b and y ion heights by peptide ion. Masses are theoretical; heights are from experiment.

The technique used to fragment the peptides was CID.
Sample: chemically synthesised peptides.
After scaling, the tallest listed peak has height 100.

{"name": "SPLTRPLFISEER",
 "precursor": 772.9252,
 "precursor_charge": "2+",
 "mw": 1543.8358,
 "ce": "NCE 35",
 "mzs": [298.176, 304.162, 399.224, 433.204, 456.769, 495.766, 513.311, 520.236, 555.325, 556.827, 573.817, 624.341, 633.320, 680.883, 685.869, 729.409, 765.462, 780.389, 893.473, 912.530, 990.525, 1025.614, 1112.646, 1241.689, 1370.731],
 "intensities": [5, 45, 4, 2, 1, 2, 3, 9, 24, 6, 2, 6, 7, 8, 2, 4, 14, 5, 3, 12, 100, 21, 9, 83, 33],
 "ion": ["b3", "y2", "b4", "y3", "b8^2+", "y8^2+", "b9^2+", "y4", "b5", "b10^2+", "y9^2+", "y10^2+", "y5", "y11^2+", "b12^2+", "y12^2+", "b7", "y6", "y7", "b8", "y8", "b9", "b10", "b11", "b12"]}

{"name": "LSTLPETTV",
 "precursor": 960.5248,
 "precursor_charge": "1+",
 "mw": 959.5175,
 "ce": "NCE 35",
 "mzs": [320.182, 415.255, 546.277, 641.350, 659.361, 742.398, 760.409, 843.446],
 "intensities": [2, 1, 100, 7, 8, 10, 4, 12],
 "ion": ["y3", "b4", "y5", "b6", "y6", "b7", "y7", "b8"]}

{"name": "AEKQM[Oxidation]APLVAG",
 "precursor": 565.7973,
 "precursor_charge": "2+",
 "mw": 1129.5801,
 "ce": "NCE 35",
 "mzs": [201.087, 246.145, 329.182, 443.229, 456.282, 457.241, 465.758, 492.763, 527.319, 528.281, 530.279, 604.276, 674.354, 675.313, 772.366, 802.413, 885.450, 930.508, 984.518],
 "intensities": [2, 4, 1, 6, 22, 8, 2, 100, 9, 93, 3, 11, 2, 32, 2, 3, 14, 7, 15],
 "ion": ["b2", "y3", "b3", "b8^2+", "y5", "b4", "y9^2+", "b9^2+", "y6", "b10^2+", "y10^2+", "b5", "y7", "b6", "b7", "y8", "b8", "y9", "b9"]}

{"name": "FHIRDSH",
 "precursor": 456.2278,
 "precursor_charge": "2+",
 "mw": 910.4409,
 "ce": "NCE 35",
 "mzs": [156.077, 243.109, 277.664, 285.135, 314.164, 335.177, 358.136, 378.693, 382.694, 398.219, 514.237, 554.320, 627.321, 669.347, 756.379, 764.380],
 "intensities": [12, 52, 3, 62, 3, 2, 6, 18, 49, 20, 23, 4, 82, 100, 21, 2],
 "ion": ["y1", "y2", "b4^2+", "b2", "y5^2+", "b5^2+", "y3", "b6^2+", "y6^2+", "b3", "y4", "b4", "y5", "b5", "b6", "y6"]}

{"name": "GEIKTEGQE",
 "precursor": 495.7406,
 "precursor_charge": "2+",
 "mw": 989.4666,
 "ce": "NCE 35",
 "mzs": [148.060, 187.071, 300.155, 333.140, 346.167, 358.185, 402.709, 422.214, 428.250, 462.183, 467.230, 529.298, 563.231, 658.341, 691.326, 715.362, 804.410, 843.421],
 "intensities": [6, 26, 28, 14, 2, 5, 34, 33, 18, 18, 19, 9, 19, 49, 72, 12, 57, 100],
 "ion": ["y1", "b2", "b3", "y3", "y6^2+", "b7^2+", "y7^2+", "b8^2+", "b4", "y4", "y8^2+", "b5", "y5", "b6", "y6", "b7", "y7", "b8"]}

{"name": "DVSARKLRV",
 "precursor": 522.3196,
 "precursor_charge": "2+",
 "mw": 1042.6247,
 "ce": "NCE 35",
 "mzs": [415.272, 463.780, 464.806, 515.366, 770.452],
 "intensities": [23, 14, 100, 3, 1],
 "ion": ["y7^2+", "b8^2+", "y8^2+", "y4", "b7"]}

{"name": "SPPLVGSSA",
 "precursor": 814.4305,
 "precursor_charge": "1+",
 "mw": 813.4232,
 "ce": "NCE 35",
 "mzs": [264.119, 282.145, 395.229, 420.209, 494.297, 533.293, 551.319, 630.346, 638.351, 725.383, 727.398],
 "intensities": [4, 7, 31, 13, 100, 17, 38, 73, 55, 69, 10],
 "ion": ["y3", "b3", "b4", "y5", "b5", "y6", "b6", "y7", "b7", "b8", "y8"]}

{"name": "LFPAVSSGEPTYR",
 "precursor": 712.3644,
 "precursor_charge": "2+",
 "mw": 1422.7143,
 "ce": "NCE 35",
 "mzs": [261.160, 528.318, 536.283, 582.288, 615.350, 655.822, 665.325, 702.382, 722.347, 759.404, 809.379, 888.446, 896.411, 995.479, 1163.569],
 "intensities": [1, 6, 10, 100, 3, 2, 2, 2, 7, 1, 5, 7, 14, 4, 6],
 "ion": ["b2", "b5", "y4", "y11^2+", "b6", "y12^2+", "y5", "b7", "y6", "b8", "y7", "b9", "y8", "y9", "y11"]}

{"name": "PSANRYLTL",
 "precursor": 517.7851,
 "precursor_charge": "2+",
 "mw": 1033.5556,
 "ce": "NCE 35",
 "mzs": [185.092, 233.150, 256.129, 263.640, 345.172, 346.234, 370.172, 401.714, 425.743, 452.238, 469.259, 509.297, 526.273, 665.398, 689.337, 779.441, 802.421, 850.478, 903.468, 937.510],
 "intensities": [6, 34, 3, 2, 11, 2, 3, 31, 2, 100, 3, 34, 12, 5, 14, 11, 73, 27, 11, 21],
 "ion": ["b2", "y2", "b3", "b5^2+", "b6^2+", "y3", "b4", "b7^2+", "y7^2+", "b8^2+", "y8^2+", "y4", "b5", "y5", "b6", "y6", "b7", "y7", "b8", "y8"]}

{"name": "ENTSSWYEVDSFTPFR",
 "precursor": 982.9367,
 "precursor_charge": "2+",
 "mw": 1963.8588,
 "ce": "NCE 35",
 "mzs": [322.187, 419.240, 432.173, 519.205, 520.288, 630.798, 667.356, 705.284, 723.838, 754.388, 810.870, 861.394, 868.347, 869.415, 918.415, 968.484, 997.390, 1096.458, 1097.526, 1211.485, 1260.589, 1298.517, 1445.586, 1446.669, 1533.701, 1546.633, 1620.733, 1721.781, 1790.754],
 "intensities": [2, 68, 2, 1, 72, 1, 20, 9, 3, 53, 3, 6, 10, 100, 5, 46, 6, 23, 78, 21, 91, 9, 28, 46, 21, 39, 12, 4, 7],
 "ion": ["y2", "y3", "b4", "b5", "y4", "y10^2+", "y5", "b6", "y11^2+", "y6", "y13^2+", "y14^2+", "b7", "y7", "y15^2+", "y8", "b8", "b9", "y9", "b10", "y10", "b11", "b12", "y11", "y12", "b13", "y13", "y14", "b15"]}

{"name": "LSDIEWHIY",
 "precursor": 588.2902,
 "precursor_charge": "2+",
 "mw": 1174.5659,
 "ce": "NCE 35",
 "mzs": [182.081, 201.123, 295.165, 316.150, 429.234, 430.719, 432.224, 441.211, 488.232, 497.753, 531.748, 558.277, 618.303, 744.356, 747.346, 860.430, 881.415, 975.457, 994.499, 1062.489],
 "intensities": [6, 20, 7, 35, 23, 3, 34, 5, 7, 17, 5, 29, 63, 16, 100, 28, 19, 75, 20, 21],
 "ion": ["y1", "b2", "y2", "b3", "b4", "y6^2+", "y3", "b7^2+", "y7^2+", "b8^2+", "y8^2+", "b5", "y4", "b6", "y5", "y6", "b7", "y7", "b8", "y8"]}

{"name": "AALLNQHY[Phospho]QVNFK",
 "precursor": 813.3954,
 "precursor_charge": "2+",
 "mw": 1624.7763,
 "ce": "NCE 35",
 "mzs": [256.166, 294.181, 369.250, 408.224, 439.694, 483.293, 496.223, 507.293, 508.223, 560.253, 572.253, 609.787, 611.351, 629.274, 635.351, 666.808, 685.816, 740.343, 742.358, 748.410, 777.877, 878.381, 991.440, 1015.440, 1119.498, 1143.498, 1218.567, 1257.541, 1332.610, 1370.625, 1479.678],
 "intensities": [9, 17, 7, 28, 1, 6, 2, 18, 8, 11, 3, 12, 19, 59, 16, 13, 77, 37, 100, 25, 19, 50, 19, 57, 31, 3, 68, 39, 43, 7, 18],
 "ion": ["b3", "y2", "b4", "y3", "y6^2+", "b5", "b8^2+", "y4", "y7^2+", "b9^2+", "y8^2+", "b10^2+", "b6", "y9^2+", "y5", "b11^2+", "y10^2+", "b12^2+", "y11^2+", "b7", "y12^2+", "y6", "b8", "y7", "b9", "y8", "b10", "y9", "b11", "y10", "b12"]}

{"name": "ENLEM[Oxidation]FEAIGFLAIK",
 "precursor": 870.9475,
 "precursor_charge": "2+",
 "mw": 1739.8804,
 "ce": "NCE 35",
 "mzs": [260.197, 331.234, 357.177, 444.318, 486.219, 591.386, 628.341, 633.255, 648.408, 692.863, 749.405, 761.492, 780.323, 806.426, 832.529, 909.366, 961.572, 980.403, 1093.487, 1108.640, 1150.509, 1255.676, 1297.577, 1384.718, 1410.661, 1481.698, 1497.802, 1594.782],
 "intensities": [3, 11, 3, 14, 3, 13, 4, 3, 100, 5, 13, 30, 7, 6, 42, 6, 36, 9, 25, 42, 6, 31, 8, 16, 10, 6, 19, 7],
 "ion": ["y2", "y3", "b3", "y4", "b4", "y5", "y11^2+", "b5", "y6", "y12^2+", "y13^2+", "y7", "b6", "y14^2+", "y8", "b7", "y9", "b8", "b9", "y10", "b10", "y11", "b11", "y12", "b12", "b13", "y13", "b14"]}

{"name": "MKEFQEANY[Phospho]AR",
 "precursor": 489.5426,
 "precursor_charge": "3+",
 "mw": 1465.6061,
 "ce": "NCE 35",
 "mzs": [175.119, 246.156, 260.143, 302.118, 332.660, 337.637, 389.185, 397.181, 402.158, 432.700, 466.187, 536.254, 539.721, 603.229, 604.243, 611.236, 646.755, 664.312, 668.290, 674.266, 793.355, 803.308, 864.392],
 "intensities": [6, 15, 7, 13, 5, 22, 7, 14, 14, 51, 13, 7, 9, 100, 37, 16, 2, 14, 55, 23, 14, 8, 8],
 "ion": ["y1", "y2", "b2", "y4^2+", "b5^2+", "y5^2+", "b3", "b6^2+", "y6^2+", "b7^2+", "y7^2+", "b4", "y8^2+", "y4", "y9^2+", "b9^2+", "b10^2+", "b5", "y10^2+", "y5", "b6", "y6", "b7"]}